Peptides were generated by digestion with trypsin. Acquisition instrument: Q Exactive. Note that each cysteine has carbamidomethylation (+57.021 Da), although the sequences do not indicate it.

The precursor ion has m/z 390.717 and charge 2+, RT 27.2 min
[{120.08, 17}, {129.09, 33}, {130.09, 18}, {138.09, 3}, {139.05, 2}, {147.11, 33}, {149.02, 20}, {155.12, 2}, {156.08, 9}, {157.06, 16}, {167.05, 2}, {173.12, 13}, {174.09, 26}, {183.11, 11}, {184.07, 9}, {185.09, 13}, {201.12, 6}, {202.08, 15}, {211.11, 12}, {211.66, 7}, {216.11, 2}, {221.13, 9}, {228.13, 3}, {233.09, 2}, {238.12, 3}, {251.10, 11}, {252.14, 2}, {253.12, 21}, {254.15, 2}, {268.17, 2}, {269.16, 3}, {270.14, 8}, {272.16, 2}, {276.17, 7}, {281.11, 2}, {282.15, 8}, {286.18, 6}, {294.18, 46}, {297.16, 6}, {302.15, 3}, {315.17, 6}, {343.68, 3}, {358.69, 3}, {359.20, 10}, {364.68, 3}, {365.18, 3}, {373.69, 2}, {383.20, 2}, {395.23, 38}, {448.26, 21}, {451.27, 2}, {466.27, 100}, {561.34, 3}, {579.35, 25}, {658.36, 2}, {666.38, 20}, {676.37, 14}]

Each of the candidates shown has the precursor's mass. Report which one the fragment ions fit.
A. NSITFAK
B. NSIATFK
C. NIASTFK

Pick B, NSIATFK.

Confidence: very high, 99%
What each peak is: y1 at 147.11; y2 at 294.18; y3 at 395.23; y4 at 466.27; y5 at 579.35; y6 at 666.38; b2 at 202.08; b3 at 315.17; y1-NH3 at 130.09; y2-H2O at 276.17; y4-H2O at 448.26; y5-H2O at 561.34; b2-H2O at 184.07; b3-H2O at 297.16; a2 at 174.09; SI-H2O internal at 183.11; SI internal at 201.12; SIA-H2O internal at 254.15; IAT-H2O internal at 268.17; SIA internal at 272.16; IAT internal at 286.18; imm. F at 120.08